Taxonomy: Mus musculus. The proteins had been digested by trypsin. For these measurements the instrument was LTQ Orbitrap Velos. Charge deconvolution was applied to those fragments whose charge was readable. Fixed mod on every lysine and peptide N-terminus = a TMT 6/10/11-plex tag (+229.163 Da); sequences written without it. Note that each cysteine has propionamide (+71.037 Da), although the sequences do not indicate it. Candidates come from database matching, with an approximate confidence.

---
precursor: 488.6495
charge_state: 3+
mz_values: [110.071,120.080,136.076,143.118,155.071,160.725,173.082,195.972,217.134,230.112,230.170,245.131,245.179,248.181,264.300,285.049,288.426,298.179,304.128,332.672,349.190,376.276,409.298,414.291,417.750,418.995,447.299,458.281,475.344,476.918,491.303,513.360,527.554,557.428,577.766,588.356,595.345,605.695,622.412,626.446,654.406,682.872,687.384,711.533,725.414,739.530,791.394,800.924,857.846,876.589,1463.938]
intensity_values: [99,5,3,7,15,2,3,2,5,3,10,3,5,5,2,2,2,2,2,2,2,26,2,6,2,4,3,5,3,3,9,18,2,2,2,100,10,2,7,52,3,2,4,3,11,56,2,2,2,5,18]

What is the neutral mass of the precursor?
It comes to 1462.927 Da, via (m/z − 1.00728) × 3.

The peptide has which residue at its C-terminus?
K, lysine.

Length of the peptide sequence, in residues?
Residue count: 9.

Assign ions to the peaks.
588.356 [y3], 110.071 [imm(H)], 739.530 [b5], 626.446 [b4], 376.276 [y1], 513.360 [b3], 1463.938 [precursor], 725.414 [y4], 230.170 [intact tag], 491.303 [y2], 414.291 [b2], 876.589 [b6], 711.533 [a5]

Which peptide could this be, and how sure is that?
{"LAVLLHPDK": 0.99}

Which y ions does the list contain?
y1, y2, y3 and y4.

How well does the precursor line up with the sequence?
The theoretical m/z is 488.6499, which gives an error of -0.7 ppm.

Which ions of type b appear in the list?
b2, b3, b4, b5 and b6.

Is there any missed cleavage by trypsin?
It has none.